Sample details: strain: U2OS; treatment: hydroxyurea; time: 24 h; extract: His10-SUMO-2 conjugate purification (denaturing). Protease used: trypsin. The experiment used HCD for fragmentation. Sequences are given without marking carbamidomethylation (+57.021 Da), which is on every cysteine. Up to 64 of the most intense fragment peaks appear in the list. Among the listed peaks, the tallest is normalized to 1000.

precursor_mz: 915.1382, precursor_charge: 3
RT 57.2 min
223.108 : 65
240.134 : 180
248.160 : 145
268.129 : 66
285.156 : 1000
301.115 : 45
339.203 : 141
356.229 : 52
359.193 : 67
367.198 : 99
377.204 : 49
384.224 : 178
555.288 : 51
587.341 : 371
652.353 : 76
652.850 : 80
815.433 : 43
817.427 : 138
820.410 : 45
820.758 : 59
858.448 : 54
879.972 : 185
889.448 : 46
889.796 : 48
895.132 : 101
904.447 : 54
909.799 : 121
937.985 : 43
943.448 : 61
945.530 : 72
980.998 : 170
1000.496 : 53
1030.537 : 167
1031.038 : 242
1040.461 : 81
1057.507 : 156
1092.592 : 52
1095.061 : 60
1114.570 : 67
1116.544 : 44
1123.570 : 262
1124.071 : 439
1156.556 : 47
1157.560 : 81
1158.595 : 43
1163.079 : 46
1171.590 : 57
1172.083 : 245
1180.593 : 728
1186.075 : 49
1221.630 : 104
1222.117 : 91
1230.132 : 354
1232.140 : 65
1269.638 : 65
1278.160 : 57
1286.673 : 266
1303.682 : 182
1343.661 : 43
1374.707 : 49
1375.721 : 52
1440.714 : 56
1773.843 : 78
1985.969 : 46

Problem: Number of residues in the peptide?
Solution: Its length is 24 residues.

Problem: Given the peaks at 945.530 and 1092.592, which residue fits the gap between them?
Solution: The residue mass of phenylalanine (F) is 147.068, which matches the gap of 147.062.

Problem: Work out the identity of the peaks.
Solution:
248.160  y2 +TK
377.204  y3 +E
587.341  y5 +PI
817.427  y7 +TE
945.530  y8 +K
1092.592  y9 +F
1303.682  y11 +PN
652.353  y11²⁺
1374.707  y12 +A
879.972  y15²⁺ +ERV
980.998  y17²⁺ +SD
1030.537  y18²⁺ +V
1095.061  y19²⁺ +E
1123.570  y20²⁺ +G
1180.593  y21²⁺ +N
1230.132  y22²⁺ +V
1286.673  y23²⁺ +L
285.156  b2 +(carb)-QL
384.224  b3 +V
555.288  b5 +NG
1440.714  b13
359.193  y3-H2O
1114.570  y20-H2O²⁺
1171.590  y21-H2O²⁺
1172.083  y21-NH3²⁺
1221.630  y22-NH3²⁺
1278.160  y23-NH3²⁺
268.129  b2-NH3
367.198  b3-NH3
356.229  a3
301.115  int NGE
652.850  y11²⁺ 13C
1031.038  y18²⁺ 13C
1124.071  y20²⁺ 13C
1375.721  y12 13C

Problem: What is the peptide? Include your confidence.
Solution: (carb)-QLVNGEVSDERVAPNFKTEPIETK
How sure: confident, 99%